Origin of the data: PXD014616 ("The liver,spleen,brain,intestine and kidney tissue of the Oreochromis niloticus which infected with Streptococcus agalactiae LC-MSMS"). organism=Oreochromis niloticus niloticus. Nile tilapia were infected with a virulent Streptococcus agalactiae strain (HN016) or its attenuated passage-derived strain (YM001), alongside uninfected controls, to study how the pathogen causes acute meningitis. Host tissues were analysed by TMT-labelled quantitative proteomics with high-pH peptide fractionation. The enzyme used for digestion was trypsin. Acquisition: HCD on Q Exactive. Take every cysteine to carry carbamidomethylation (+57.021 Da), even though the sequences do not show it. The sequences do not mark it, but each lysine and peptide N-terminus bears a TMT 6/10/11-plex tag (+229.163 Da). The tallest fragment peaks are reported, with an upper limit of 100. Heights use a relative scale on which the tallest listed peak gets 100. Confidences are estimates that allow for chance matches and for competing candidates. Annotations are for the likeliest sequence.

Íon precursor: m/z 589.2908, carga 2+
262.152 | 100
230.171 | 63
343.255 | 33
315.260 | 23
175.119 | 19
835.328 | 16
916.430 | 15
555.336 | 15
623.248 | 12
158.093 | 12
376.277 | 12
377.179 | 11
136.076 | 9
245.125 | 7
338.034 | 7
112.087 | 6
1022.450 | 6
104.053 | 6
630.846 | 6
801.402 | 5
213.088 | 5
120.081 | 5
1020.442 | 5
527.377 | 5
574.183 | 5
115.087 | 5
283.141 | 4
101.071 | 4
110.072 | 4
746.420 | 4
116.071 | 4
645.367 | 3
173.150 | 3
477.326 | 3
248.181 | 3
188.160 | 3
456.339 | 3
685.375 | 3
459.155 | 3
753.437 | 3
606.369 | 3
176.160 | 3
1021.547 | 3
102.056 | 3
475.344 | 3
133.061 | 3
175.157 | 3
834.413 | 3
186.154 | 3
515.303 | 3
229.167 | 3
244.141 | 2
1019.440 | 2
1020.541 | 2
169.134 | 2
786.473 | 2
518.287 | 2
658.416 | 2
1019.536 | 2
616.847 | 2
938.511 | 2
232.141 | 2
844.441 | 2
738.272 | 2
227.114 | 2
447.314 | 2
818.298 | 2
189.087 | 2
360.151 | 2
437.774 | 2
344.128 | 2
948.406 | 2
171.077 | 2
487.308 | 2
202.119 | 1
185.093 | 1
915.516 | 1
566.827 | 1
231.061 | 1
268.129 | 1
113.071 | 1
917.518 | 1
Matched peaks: 175.119 = y1, 262.152 = y2, 377.179 = y3, 623.248 = y5, 738.272 = y6, 835.328 = y7, 343.255 = b1, 555.336 = b3, 801.402 = b5, 916.430 = b6, 158.093 = y1-NH3, 244.141 = y2-H2O, 245.125 = y2-NH3, 360.151 = y3-NH3, 818.298 = y7-NH3, 315.260 = a1, 185.093 = int(PD-CO), 213.088 = int(PD), 231.061 = int(DD), 344.128 = int(PDM), 459.155 = int(PDMD), 574.183 = int(PDMDD), 104.053 = M immonium, 112.087 = R-NH3 immonium, 230.171 = whole tag
Hits: {"LPDMDDSR": "secure, 99%"}
Formula: C45[13C]4H81N12[15N]O18S
Monoisotopic mass: 1176.5648 Da
Mass error: +1.9 ppm
Matched intensity: 68%
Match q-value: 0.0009
Protein: Adaptor related protein complex 2 subunit alpha 2 (AP2A2, A0A669E7C0)
Protein's organism: Oreochromis niloticus
Neutral mass: 1176.567 Da
Order not fixed by the main ion series: M4-D5